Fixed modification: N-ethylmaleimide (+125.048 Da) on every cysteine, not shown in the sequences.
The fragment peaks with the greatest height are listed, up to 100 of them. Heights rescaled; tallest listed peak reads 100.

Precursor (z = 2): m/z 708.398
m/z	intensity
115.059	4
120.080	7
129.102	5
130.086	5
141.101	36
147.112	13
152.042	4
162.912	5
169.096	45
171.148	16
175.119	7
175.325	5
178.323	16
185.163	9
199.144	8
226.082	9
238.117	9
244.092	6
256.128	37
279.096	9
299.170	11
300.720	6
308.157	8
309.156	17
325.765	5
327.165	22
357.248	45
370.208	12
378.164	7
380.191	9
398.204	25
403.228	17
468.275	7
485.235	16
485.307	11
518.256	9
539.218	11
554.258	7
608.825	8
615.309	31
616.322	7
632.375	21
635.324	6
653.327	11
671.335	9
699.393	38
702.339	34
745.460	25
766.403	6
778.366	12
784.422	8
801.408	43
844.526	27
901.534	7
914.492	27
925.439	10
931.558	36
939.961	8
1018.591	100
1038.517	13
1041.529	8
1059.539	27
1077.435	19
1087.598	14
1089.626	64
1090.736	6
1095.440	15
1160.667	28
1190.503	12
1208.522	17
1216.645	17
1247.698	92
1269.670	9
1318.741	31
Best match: PASAASSVLFQPIK
Probability correct: 99%
Other candidates: none found
Modifications: none; Calculated monoisotopic mass: 1414.7820 Da; Explained intensity: 65%; Cleavages seen: 12 of 13; Protein match: NADH:flavin oxidoreductase/NADH oxidase N-terminal domain-containing protein (FGENESH: predicted gene_3.537, A0A0K3CCE2); Position in protein: 2-15; Species: Rhodotorula toruloides
What each peak is: 1018.591 (y9+), 1247.698 (y12+), 1089.626 (y10+), 169.096 (b2+), 357.248 (y3+), 699.393 (prec-H2O++), 256.128 (b3+), 931.558 (y8+), 141.101 (a2+), 1318.741 (y13+), 1160.667 (y11+), 844.526 (y7+), 1059.539 (b11+), 398.204 (b5+), 745.460 (y6+), 327.165 (b4+), 632.375 (y5+), 309.156 (b4-H2O+), 485.235 (b6+), 147.112 (y1+), 370.208 (a5+), 299.170 (a4+), 653.327 (b8-H2O+), 485.307 (y4+), 671.335 (b8+), 1269.670 (b13+), 380.191 (b5-H2O+), 238.117 (b3-H2O+), 784.422 (b9+), 1041.529 (b11-H2O+), 120.080 (imm F), 554.258 (b7-H2O+), 468.275 (y4-NH3+), 766.403 (b9-H2O+), 129.102 (y1-H2O+), 130.086 (y1-NH3+)
Likely co-fragmented peptide: ENIDDWHNAIIVSPDAGGAK, charge 3, m/z 708.01; its peaks: 244.092 (b2+), 403.228 (y5+), 518.256 (y6+), 615.309 (y7+), 702.339 (y8+), 801.408 (y9+), 914.492 (y10+), 1095.440 (b9+)

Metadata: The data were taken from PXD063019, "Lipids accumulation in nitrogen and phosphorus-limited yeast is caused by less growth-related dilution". The study covers Yarrowia lipolytica and Rhodotorula toruloides. Sample conditions: strain: IFO0880; material: cells; method: label-free data-dependent acquisition, Orbitrap Fusion Lumos. Proteins were digested with trypsin. The experiment used HCD for fragmentation.